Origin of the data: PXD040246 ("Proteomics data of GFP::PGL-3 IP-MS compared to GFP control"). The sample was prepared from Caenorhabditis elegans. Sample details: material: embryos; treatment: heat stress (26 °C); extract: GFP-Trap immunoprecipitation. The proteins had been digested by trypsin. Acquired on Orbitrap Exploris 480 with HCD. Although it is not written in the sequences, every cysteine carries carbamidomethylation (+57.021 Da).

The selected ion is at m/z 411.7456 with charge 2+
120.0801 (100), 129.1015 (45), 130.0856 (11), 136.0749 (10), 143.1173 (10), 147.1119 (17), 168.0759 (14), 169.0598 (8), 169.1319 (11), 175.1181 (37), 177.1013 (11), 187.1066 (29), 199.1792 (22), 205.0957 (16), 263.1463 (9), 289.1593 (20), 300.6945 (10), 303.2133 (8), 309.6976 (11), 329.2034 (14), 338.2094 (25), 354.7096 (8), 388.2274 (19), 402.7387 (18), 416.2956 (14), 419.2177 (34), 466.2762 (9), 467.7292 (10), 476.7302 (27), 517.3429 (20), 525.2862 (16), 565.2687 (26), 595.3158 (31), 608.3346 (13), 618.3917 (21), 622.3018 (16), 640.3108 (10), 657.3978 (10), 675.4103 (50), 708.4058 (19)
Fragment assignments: 175.12 = y1 +R, 303.21 = y2 +K, 416.30 = y3 +L, 517.34 = y4 +T, 618.39 = y5 +T, 309.70 = y5^2+, 675.41 = y6 +G, 338.21 = y6^2+, 205.10 = b2 +FG, 300.69 = y5-H2O^2+, 657.40 = y6-H2O, 329.20 = y6-H2O^2+, 177.10 = a2, 402.74 = parent-H2O^2+, 120.08 = immonium F
What it could be:
#1 FGTTLKR, 99%
Modifications: none | Formula: C37H63N11O10 | From protein: ATPase family AAA domain-containing protein 3 (atad-3, Q20748) | Neutral mass: 821.477 Da | Residues whose order the peaks leave open: none